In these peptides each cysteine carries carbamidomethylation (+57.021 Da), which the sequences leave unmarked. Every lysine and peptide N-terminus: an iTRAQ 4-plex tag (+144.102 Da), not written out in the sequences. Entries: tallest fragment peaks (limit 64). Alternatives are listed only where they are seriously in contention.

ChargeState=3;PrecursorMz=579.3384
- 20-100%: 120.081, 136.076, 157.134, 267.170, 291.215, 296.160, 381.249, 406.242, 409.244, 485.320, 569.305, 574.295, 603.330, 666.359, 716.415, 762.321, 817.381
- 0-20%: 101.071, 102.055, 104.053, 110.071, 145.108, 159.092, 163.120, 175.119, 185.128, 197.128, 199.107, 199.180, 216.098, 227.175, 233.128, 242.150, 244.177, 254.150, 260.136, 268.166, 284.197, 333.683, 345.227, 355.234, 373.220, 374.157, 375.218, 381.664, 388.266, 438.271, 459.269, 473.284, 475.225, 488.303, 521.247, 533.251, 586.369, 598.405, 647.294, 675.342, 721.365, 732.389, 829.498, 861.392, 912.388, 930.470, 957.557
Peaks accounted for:
- immonium Q, 101.071
- immonium M, 104.053
- immonium Y, 136.076
- tag ion, 145.108
- b1, 244.177
- y1, 291.215
- y4(2+), 333.683
- internal LLQ, 355.234
- b2, 375.218
- y2, 406.242
- b3, 488.303
- y3, 569.305
- b4, 603.330
- y4, 666.359
- b5, 716.415
- b6, 829.498
- b7, 957.557
Best match: VMLDLLQIPYDK
Assignment confidence: 90%
Mods: only the fixed ones
Formula: C75[13C]6H134N16[15N]2O21S
Calculated mass: 1734.9834 Da
Error: +5.8 ppm
Protein match: Inositol 1,4,5-trisphosphate-gated calcium channel ITPR3 (Itpr3, P70227)
Observed mass: 1734.993 Da

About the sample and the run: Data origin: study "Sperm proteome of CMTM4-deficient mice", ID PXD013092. Taxonomy: Mus musculus. Sample conditions: material: sperm; itraq mix: Cmtm4 knockout and wild type. Digestion was done with trypsin. These spectra were measured on Q Exactive.